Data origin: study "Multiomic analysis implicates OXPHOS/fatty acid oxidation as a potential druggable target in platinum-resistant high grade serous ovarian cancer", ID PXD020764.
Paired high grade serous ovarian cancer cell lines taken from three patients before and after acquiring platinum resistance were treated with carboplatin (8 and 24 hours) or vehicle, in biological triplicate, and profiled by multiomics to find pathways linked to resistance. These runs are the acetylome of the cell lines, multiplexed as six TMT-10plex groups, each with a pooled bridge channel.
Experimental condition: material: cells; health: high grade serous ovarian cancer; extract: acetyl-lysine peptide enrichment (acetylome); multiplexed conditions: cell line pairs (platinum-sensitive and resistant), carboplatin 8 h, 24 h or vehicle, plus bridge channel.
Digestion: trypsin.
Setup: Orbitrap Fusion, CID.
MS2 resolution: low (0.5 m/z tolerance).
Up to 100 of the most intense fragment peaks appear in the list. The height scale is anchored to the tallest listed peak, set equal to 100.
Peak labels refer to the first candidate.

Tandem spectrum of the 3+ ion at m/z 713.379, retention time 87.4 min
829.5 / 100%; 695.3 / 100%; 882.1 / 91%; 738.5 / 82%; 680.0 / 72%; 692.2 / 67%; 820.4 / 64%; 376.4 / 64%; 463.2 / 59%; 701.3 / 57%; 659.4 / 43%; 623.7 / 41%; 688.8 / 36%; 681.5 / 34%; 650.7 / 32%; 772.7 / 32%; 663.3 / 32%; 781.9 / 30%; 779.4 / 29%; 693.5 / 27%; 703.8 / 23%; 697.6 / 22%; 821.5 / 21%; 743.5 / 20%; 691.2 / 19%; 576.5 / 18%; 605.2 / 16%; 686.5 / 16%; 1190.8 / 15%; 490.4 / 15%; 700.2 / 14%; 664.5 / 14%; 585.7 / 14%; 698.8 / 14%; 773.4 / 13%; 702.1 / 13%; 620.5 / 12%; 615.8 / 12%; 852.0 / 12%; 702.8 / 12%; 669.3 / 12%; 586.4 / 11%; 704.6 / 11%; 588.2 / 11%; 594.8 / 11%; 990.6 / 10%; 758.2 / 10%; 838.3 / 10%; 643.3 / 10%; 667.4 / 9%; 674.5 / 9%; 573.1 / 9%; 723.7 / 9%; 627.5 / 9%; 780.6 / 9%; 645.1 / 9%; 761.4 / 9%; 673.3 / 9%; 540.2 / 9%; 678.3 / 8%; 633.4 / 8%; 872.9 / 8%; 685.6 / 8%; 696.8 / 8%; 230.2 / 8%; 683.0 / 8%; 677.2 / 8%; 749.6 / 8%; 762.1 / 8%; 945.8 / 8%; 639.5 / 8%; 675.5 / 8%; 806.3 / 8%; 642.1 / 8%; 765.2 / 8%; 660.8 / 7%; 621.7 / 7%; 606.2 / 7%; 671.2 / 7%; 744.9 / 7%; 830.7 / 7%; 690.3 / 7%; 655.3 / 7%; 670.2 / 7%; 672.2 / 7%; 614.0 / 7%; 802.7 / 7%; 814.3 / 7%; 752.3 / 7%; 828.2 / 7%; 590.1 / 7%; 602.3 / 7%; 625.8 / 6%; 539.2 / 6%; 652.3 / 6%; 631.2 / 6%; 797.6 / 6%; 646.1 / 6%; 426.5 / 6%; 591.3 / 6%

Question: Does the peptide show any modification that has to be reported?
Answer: Affirmative: a TMT 6/10/11-plex tag on the N-terminus, acetylation on K4, carbamidomethylation on C6 and a TMT 6/10/11-plex tag on K14.

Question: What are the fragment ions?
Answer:
ion	m/z
y1	376.4
y2	463.2
y7^2+	539.2
b3	573.1
y3	576.5
y4	663.3
y4 13C	664.5
b9-18^2+	680.0
b9^2+	688.8
b10^2+	738.5
b4	743.5
b11^2+	781.9
b12-18^2+	829.5
b12^2+	838.3
b13-18^2+	872.9
b13^2+	882.1
b6	990.6

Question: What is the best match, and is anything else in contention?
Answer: [TMT6plex]-EDVK[Acetyl]SC[Carbamidomethyl]AEWVSLSK[TMT6plex], probability 99%

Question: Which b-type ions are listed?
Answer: b3, b4, b6, b9, b10, b11, b12 and b13.

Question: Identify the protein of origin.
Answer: ATP synthase peripheral stalk subunit d, mitochondrial (ATP5PD, O75947), residues 96 to 109.

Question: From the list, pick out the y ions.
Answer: y1, y2, y3, y4 and y7.